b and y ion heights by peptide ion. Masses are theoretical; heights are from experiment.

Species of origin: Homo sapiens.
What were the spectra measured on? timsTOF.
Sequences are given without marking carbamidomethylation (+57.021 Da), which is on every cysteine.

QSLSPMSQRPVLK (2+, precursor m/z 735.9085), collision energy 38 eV
(216.098,53) "b2"
(329.182,100) "b3"
(456.318,53) "y4"
(740.478,88) "y6"
(827.510,62) "y7"
(958.550,14) "y8"
(1055.603,70) "y9"
(1142.635,81) "y10"

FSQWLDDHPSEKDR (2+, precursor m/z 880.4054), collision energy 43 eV
(363.166,56) "b3"
(418.241,61) "y3"
(547.283,50) "y4"
(634.315,47) "y5"
(662.330,68) "b5"
(731.368,35) "y6"
(777.357,45) "b6"
(868.427,74) "y7"
(1029.443,42) "b8"
(1098.481,100) "y9"
(1211.565,64) "y10"

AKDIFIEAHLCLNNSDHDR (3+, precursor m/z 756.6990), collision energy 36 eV
(315.166,42) "b3"
(428.250,32) "b4"
(575.319,37) "b5"
(649.832,53) "b11(2+)"
(688.403,24) "b6"
(690.807,38) "y11(2+)"
(726.326,39) "y12(2+)"
(743.307,36) "y6"
(790.847,37) "y13(2+)"
(817.445,39) "b7"
(847.389,65) "y14(2+)"
(857.350,66) "y7"
(888.483,32) "b8"
(920.923,100) "y15(2+)"
(921.446,30) "b16(2+)"
(970.434,26) "y8"
(977.465,66) "y16(2+)"
(1025.542,56) "b9"
(1034.979,65) "y17(2+)"
(1099.026,20) "y18(2+)"
(1130.464,34) "y9"
(1243.548,37) "y10"
(1451.644,42) "y12"

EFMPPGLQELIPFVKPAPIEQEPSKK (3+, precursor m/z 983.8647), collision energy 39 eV
(277.118,70) "b2"
(408.159,18) "b3"
(459.293,31) "y4"
(505.212,40) "b4"
(528.290,55) "y9(2+)"
(612.335,69) "y11(2+)"
(725.917,30) "y13(2+)"
(772.370,50) "b7"
(847.977,63) "y15(2+)"
(904.519,75) "y16(2+)"
(961.062,73) "y17(2+)"
(1025.583,36) "y18(2+)"
(1089.612,48) "y19(2+)"
(1174.665,50) "y21(2+)"
(1223.191,43) "y22(2+)"
(1223.663,48) "y11"
(1255.639,100) "b11"
(1271.718,95) "y23(2+)"